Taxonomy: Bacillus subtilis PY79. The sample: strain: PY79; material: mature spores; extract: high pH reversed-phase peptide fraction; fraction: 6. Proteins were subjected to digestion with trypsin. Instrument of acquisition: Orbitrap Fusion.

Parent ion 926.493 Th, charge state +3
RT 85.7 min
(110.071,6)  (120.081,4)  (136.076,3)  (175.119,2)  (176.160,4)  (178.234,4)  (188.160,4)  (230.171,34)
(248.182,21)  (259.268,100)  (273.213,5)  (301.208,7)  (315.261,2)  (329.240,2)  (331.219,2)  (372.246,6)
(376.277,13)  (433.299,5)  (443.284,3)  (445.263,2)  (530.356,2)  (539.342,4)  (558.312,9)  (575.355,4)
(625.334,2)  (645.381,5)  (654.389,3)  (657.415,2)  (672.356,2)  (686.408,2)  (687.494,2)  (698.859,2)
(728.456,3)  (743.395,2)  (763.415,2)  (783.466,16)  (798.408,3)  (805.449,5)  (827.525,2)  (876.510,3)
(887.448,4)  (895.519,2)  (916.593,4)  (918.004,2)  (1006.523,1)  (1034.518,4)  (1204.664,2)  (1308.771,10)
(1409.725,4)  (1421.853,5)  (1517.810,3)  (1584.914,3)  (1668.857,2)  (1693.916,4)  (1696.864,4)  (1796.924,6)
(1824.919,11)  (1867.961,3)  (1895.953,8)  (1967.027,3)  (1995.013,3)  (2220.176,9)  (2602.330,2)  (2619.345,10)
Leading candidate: unknown
Neutral mass: 2776.457 Da